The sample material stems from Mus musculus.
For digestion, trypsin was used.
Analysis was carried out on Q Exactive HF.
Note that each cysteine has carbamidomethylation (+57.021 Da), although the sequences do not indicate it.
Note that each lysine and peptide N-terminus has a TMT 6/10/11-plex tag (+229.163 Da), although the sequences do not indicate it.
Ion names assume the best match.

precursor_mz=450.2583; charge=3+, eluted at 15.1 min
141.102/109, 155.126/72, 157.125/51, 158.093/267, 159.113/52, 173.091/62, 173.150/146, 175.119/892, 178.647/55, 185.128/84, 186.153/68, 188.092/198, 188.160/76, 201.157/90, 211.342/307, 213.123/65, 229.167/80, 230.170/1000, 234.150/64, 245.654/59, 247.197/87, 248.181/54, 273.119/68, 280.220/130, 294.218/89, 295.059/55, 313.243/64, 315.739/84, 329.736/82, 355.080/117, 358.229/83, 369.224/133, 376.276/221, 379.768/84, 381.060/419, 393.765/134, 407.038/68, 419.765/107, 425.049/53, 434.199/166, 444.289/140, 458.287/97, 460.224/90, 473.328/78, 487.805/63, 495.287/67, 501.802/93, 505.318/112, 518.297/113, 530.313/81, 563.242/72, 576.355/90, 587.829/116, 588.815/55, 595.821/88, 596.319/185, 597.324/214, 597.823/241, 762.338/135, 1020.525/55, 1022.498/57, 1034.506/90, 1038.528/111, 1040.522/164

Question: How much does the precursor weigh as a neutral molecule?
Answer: 1347.753 Da [(m/z − 1.00728) × 3].

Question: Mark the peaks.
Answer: {"175.119": "y1 +R", "434.199": "y4 +SGD", "563.242": "y5 +E", "762.338": "y7 +AQ", "294.218": "b1++ +K", "329.736": "b2++ +A", "393.765": "b3++ +Q", "458.287": "b4++ +E", "501.802": "b5++ +S", "530.313": "b6++ +G", "587.829": "b7++ +D", "158.093": "y1-NH3", "273.119": "y2-NH3", "230.170": "intact tag"}

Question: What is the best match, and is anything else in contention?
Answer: KAQESGDR, very strong, 99%

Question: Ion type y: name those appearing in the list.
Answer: y1, y4, y5 and y7.

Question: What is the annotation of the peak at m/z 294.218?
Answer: The ion at m/z 294.218 is b1++, corresponding to the first residue (K), charge 2+.

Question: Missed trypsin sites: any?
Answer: 1 missed: after K1.